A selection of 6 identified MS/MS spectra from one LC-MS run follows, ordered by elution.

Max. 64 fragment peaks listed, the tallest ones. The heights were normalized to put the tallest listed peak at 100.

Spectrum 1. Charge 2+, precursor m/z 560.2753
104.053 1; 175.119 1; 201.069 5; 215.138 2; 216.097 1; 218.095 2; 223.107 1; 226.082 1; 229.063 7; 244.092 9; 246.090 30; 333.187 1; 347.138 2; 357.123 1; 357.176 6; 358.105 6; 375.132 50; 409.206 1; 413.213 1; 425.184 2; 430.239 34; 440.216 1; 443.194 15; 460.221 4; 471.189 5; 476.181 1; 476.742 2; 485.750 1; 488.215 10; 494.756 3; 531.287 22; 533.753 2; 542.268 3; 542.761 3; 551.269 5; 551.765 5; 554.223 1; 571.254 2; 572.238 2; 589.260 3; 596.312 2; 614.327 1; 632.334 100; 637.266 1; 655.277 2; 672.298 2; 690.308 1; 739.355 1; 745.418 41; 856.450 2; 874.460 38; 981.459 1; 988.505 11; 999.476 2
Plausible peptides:
* MNEITTPGTR | 0.99
PTMs: none
What each peak is:
175.119 → y1
333.187 → y3
430.239 → y4
531.287 → y5
632.334 → y6
745.418 → y7
874.460 → y8
988.505 → y9
494.756 → y9++
246.090 → b2
375.132 → b3
488.215 → b4
589.260 → b5
690.308 → b6
413.213 → y4-NH3
614.327 → y6-H2O
856.450 → y8-H2O
485.750 → y9-H2O++
229.063 → b2-NH3
357.123 → b3-H2O
358.105 → b3-NH3
471.189 → b4-NH3
571.254 → b5-H2O
572.238 → b5-NH3
672.298 → b6-H2O
218.095 → a2
347.138 → a3
460.221 → a4
551.269 → prec-H2O++
551.765 → prec-NH3++
215.138 → internal IT
216.097 → internal NE-CO
226.082 → internal NE-H2O
244.092 → internal NE
357.176 → internal NEI
104.053 → immonium M

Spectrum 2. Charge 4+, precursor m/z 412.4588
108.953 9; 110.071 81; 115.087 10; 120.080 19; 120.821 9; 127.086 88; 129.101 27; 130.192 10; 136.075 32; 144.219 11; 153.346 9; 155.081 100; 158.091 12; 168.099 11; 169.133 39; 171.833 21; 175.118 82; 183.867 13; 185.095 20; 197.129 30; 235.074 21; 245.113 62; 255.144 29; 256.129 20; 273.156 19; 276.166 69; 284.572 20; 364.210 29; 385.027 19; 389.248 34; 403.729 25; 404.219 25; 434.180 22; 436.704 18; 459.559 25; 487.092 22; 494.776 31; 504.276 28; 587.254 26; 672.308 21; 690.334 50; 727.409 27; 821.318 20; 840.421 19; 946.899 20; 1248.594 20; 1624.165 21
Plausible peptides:
* GPVPGSPEHVGEDLTR | 0.90
PTMs: none
What each peak is:
175.118 → y1
276.166 → y2
389.248 → y3
504.276 → y4
690.334 → y6
155.081 → b2
158.091 → y1-NH3
127.086 → a2
110.071 → immonium H

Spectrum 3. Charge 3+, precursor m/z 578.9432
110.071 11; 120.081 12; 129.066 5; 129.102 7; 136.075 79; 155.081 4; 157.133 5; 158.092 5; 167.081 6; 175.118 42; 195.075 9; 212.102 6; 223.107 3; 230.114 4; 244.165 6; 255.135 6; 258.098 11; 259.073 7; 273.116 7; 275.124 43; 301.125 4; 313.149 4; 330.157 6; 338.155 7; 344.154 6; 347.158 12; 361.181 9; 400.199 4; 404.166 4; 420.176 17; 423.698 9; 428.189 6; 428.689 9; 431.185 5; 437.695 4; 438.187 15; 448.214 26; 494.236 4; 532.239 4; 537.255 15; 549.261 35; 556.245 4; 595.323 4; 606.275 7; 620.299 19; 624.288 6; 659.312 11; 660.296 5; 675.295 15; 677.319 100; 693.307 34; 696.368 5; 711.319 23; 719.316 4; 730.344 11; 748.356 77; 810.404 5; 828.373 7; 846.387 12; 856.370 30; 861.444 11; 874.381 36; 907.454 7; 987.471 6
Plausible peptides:
* HHYVSSYLAGATSADR | 0.99
PTMs: none
What each peak is:
175.118 → y1
361.181 → y3
448.214 → y4
549.261 → y5
620.299 → y6
677.319 → y7
748.356 → y8
861.444 → y9
275.124 → b2
438.187 → b3
537.255 → b4
624.288 → b5
711.319 → b6
874.381 → b7
437.695 → b7++
987.471 → b8
494.236 → b8++
158.092 → y1-NH3
273.116 → y2-NH3
344.154 → y3-NH3
431.185 → y4-NH3
532.239 → y5-NH3
659.312 → y7-H2O
660.296 → y7-NH3
330.157 → y7-H2O++
730.344 → y8-H2O
420.176 → b3-H2O
606.275 → b5-H2O
693.307 → b6-H2O
347.158 → b6-H2O++
856.370 → b7-H2O
428.689 → b7-H2O++
846.387 → a7
129.066 → internal AG
212.102 → internal GAT-H2O
230.114 → internal GAT
400.199 → internal HYV
110.071 → immonium H
136.075 → immonium Y

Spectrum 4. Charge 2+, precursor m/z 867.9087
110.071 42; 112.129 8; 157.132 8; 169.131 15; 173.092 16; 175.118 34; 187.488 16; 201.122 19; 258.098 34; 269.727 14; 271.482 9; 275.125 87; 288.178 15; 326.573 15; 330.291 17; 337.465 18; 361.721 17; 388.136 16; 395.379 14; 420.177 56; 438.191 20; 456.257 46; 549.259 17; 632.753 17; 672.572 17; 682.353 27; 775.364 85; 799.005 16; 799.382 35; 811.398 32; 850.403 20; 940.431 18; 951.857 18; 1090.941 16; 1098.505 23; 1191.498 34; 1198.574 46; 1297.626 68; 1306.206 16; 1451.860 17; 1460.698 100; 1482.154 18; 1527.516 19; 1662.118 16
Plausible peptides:
* HHYVSSYLAGATSADR | 0.90
PTMs: none
What each peak is:
175.118 → y1
549.259 → y5
1198.574 → y12
1297.626 → y13
1460.698 → y14
799.382 → y15++
275.125 → b2
438.191 → b3
420.177 → b3-H2O
173.092 → internal AT
110.071 → immonium H

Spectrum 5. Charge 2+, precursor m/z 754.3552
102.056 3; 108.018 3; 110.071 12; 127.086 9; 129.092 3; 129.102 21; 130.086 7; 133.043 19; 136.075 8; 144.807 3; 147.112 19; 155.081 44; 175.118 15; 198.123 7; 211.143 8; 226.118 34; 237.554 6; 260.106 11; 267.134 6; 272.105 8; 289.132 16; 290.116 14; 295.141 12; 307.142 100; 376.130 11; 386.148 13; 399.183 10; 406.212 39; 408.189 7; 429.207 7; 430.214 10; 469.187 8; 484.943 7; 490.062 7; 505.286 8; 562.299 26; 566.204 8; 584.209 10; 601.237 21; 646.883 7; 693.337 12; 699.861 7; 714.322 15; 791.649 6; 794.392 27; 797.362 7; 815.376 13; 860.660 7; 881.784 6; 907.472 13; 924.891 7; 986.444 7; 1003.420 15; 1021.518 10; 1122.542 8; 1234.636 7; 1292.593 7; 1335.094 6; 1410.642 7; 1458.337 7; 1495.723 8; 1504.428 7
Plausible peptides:
* PGAC[+57.0215]TNITMGVVC[+57.0215]K | 0.99
PTMs: carbamidomethylation on C4 and carbamidomethylation on C13
What each peak is:
147.112 → y1
307.142 → y2
406.212 → y3
505.286 → y4
562.299 → y5
693.337 → y6
794.392 → y7
907.472 → y8
1021.518 → y9
1122.542 → y10
1410.642 → y13
155.081 → b2
226.118 → b3
386.148 → b4
601.237 → b6
714.322 → b7
815.376 → b8
1003.420 → b10
129.102 → y1-H2O
130.086 → y1-NH3
289.132 → y2-H2O
290.116 → y2-NH3
469.187 → b5-H2O
584.209 → b6-NH3
797.362 → b8-H2O
127.086 → a2
198.123 → a3
260.106 → internal VC[+57.0215]
376.130 → internal C[+57.0215]TN
133.043 → immonium C(cam)

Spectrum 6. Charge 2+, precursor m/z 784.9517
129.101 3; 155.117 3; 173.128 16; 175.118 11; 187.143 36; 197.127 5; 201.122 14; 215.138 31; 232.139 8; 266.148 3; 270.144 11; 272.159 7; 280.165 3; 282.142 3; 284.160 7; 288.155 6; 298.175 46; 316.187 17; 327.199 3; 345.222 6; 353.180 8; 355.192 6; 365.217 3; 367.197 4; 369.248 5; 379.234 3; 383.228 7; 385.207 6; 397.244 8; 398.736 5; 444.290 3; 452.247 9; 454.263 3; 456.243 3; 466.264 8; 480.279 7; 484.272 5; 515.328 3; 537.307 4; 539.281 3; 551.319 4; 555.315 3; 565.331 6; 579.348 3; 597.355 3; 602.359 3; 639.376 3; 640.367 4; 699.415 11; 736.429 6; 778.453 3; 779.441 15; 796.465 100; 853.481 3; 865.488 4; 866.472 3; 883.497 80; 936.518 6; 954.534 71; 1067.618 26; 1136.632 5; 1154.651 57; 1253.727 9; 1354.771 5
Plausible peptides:
* TLTVSLASPPSAVIGR | 0.99
PTMs: none
What each peak is:
175.118 → y1
232.139 → y2
345.222 → y3
444.290 → y4
515.328 → y5
602.359 → y6
699.415 → y7
796.465 → y8
398.736 → y8++
883.497 → y9
954.534 → y10
1067.618 → y11
1154.651 → y12
1253.727 → y13
1354.771 → y14
215.138 → b2
316.187 → b3
778.453 → y8-H2O
779.441 → y8-NH3
865.488 → y9-H2O
866.472 → y9-NH3
936.518 → y10-H2O
1136.632 → y12-H2O
197.127 → b2-H2O
298.175 → b3-H2O
397.244 → b4-H2O
484.272 → b5-H2O
597.355 → b6-H2O
187.143 → a2
173.128 → internal TV-CO
201.122 → internal TV
270.144 → internal TVS-H2O
272.159 → internal SLA
282.142 → internal SPP
288.155 → internal TVS
353.180 → internal ASPP
452.247 → internal PPSAV
565.331 → internal PPSAVI

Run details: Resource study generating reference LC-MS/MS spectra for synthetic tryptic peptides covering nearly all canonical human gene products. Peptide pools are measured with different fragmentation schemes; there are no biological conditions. Sample conditions: run type: standard. Ions fragmented via HCD. Material: synthetic peptides.